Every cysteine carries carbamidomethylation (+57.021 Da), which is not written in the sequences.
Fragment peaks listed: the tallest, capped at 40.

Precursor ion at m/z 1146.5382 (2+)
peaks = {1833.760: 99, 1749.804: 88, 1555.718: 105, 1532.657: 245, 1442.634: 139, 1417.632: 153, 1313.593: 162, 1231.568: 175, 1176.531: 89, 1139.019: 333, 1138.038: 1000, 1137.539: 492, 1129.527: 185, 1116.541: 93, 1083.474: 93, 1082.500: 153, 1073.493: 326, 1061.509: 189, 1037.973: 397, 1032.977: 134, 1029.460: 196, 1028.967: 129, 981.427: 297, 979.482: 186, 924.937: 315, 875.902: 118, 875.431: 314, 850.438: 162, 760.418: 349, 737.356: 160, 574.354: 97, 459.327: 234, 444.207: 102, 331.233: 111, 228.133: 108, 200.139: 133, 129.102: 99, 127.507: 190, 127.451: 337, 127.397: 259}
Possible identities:
* NITDVGHLEHDADDGEDKIAK | near certain
Precursor mass error: -2.1 ppm; Bonds covered: 15 of 20; Neutral mass: 2291.062 Da
Annotation:
y1-18 129.102
a2 200.139
b2 228.133
y3 331.233
b4 444.207
y4 459.327
y5 574.354
b7 737.356
y7 760.418
b8 850.438
y17^2 924.937
b9 979.482
b18^2 981.427
b19-18^2 1028.967
b19-17^2 1029.460
y19^2 1032.977
b19^2 1037.973
y10 1061.509
b20^2 1073.493
b10 1116.541
parent-18^2 1137.539
parent-18^2 13C 1138.038
y11 1176.531
b11 1231.568
y12 1313.593
b13 1417.632
y13 1442.634
b14 1532.657
y14 1555.718
y16 1749.804
b17 1833.760

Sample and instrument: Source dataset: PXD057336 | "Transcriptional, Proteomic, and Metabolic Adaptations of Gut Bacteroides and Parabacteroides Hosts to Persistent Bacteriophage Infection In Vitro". Digestion of the proteins employed trypsin. MS2 spectra: HCD, acquired on Orbitrap Exploris 480.